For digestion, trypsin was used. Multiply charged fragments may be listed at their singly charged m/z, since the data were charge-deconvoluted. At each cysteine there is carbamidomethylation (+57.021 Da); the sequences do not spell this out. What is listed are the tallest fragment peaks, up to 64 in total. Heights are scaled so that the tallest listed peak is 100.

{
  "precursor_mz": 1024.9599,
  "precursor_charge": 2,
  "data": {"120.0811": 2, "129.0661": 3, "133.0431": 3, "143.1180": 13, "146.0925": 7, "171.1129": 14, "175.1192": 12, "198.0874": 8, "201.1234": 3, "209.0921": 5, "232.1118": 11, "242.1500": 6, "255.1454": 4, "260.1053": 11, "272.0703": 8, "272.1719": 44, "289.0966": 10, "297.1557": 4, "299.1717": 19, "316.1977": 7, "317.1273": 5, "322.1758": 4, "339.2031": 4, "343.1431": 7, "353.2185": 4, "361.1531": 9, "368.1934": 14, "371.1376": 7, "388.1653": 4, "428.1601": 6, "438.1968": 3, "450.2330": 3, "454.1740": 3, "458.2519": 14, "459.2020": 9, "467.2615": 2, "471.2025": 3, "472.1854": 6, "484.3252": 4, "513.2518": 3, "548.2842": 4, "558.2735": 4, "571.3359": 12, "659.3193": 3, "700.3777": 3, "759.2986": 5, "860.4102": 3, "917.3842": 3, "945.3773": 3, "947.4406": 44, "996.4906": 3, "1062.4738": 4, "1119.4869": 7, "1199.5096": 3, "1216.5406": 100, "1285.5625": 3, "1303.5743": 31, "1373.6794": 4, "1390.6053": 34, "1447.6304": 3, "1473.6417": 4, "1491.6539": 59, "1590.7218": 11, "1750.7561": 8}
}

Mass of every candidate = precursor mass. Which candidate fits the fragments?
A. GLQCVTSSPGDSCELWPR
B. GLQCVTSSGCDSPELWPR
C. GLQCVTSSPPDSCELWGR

A fits best.

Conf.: 0.99
Peak assignments: y1 = 175.12 | y2 = 272.17 | y3 = 458.25 | y4 = 571.34 | y5 = 700.38 | y6 = 860.41 | y7 = 947.44 | y8 = 1062.47 | y9 = 1119.49 | y10 = 1216.54 | y11 = 1303.57 | y12 = 1390.61 | y13 = 1491.65 | y14 = 1590.72 | y15 = 1750.76 | b2 = 171.11 | b3 = 299.17 | b4 = 459.20 | b5 = 558.27 | b6 = 659.32 | y2-NH3 = 255.15 | y10-NH3 = 1199.51 | y11-H2O = 1285.56 | y13-H2O = 1473.64 | a2 = 143.12 | int(VT) = 201.12 | int(CV-CO) = 232.11 | int(LQ) = 242.15 | int(CV) = 260.11 | int(QC) = 289.10 | int(CVT-H2O) = 343.14 | int(CVT) = 361.15 | int(QCV) = 388.17 | Imm-C(cam) = 133.04